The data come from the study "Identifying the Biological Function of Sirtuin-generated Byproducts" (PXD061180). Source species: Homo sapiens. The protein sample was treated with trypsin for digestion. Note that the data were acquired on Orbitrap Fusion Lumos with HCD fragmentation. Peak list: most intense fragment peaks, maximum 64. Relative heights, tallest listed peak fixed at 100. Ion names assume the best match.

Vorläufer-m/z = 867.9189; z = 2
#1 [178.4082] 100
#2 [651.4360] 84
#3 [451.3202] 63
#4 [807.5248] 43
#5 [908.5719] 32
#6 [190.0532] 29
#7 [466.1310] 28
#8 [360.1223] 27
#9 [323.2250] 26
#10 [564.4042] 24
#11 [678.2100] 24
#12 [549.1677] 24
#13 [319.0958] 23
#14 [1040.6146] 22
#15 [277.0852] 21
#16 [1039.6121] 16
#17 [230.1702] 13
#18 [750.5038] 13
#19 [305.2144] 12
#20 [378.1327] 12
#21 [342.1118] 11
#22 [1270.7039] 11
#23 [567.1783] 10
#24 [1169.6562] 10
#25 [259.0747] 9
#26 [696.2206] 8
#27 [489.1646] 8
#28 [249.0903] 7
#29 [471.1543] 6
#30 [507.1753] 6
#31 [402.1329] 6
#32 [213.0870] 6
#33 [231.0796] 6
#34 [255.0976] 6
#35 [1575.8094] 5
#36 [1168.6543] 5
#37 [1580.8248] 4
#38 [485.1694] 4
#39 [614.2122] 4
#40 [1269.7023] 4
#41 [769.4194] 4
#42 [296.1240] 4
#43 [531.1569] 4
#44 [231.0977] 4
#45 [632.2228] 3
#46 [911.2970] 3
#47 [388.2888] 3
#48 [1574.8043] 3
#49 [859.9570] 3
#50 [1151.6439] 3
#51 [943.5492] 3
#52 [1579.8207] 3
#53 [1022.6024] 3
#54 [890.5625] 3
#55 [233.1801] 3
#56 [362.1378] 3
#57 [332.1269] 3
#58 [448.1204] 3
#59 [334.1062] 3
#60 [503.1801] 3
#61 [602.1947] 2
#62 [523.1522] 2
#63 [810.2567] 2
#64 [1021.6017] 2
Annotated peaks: [(451.3202, "y1 +K(tmtpro)"), (564.4042, "y2 +L"), (651.4360, "y3 +S"), (750.5038, "y4 +V"), (807.5248, "y5 +G"), (908.5719, "y6 +T"), (1039.6121, "y7 +M"), (1168.6543, "y8 +E"), (1269.7023, "y9 +T"), (190.0532, "b1 +(ac)-M(ox)"), (319.0958, "b2 +E"), (466.1310, "b3 +M(ox)"), (567.1783, "b4 +T"), (696.2206, "b5 +E"), (890.5625, "y6-H2O"), (1021.6017, "y7-H2O"), (255.0976, "b2-CH4SO"), (402.1329, "b3-CH4SO"), (448.1204, "b3-H2O"), (503.1801, "b4-CH4SO"), (549.1677, "b4-H2O"), (632.2228, "b5-CH4SO"), (678.2100, "b5-H2O"), (213.0870, "internal TE-H2O"), (231.0796, "internal M(ox)T-H2O"), (231.0977, "internal TE"), (249.0903, "internal M(ox)T"), (259.0747, "internal EM(ox)-H2O"), (277.0852, "internal EM(ox)"), (360.1223, "internal EM(ox)T-H2O"), (362.1378, "internal TEM"), (378.1327, "internal EM(ox)T"), (507.1753, "internal EM(ox)TE"), (305.2144, "tag ion"), (1022.6024, "y7-H2O M+1")]
Top candidate: (ac)-M(ox)EM(ox)TEMTGVSLK(tmtpro)
Confidence in the match: very strong
Molecular formula: C65[13C]7H124N14[15N]2O26S3
Theoretical neutral mass: 1733.8210 Da
Matched intensity: 68%
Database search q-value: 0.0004
Organism: Homo sapiens
Measured neutral mass: 1733.823 Da
Order taken from the database: none